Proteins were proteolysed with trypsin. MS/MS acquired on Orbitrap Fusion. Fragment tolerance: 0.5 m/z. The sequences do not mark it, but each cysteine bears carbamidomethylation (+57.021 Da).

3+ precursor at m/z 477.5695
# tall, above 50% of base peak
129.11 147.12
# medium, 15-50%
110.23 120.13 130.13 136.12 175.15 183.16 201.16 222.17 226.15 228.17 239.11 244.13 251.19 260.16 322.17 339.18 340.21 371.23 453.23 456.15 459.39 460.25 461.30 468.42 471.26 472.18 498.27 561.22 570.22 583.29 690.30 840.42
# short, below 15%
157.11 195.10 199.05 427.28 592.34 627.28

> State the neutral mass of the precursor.
Subtract 1.00728 from the m/z and multiply the result by 3: 1429.687 Da.

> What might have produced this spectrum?
THTMVGNETAELK [99%]

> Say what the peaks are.
120.13 → b2^2
129.11 → y1-H2O
147.12 → y1
195.10 → y3^2
239.11 → b2
260.16 → y2
322.17 → b3-H2O
340.21 → b3
371.23 → b7^2 or y3-H2O
453.23 → b4-H2O
460.25 → y4
461.30 → y4 isotope
471.26 → b4
472.18 → b4 isotope
561.22 → y5
570.22 → b5
627.28 → b6
690.30 → y6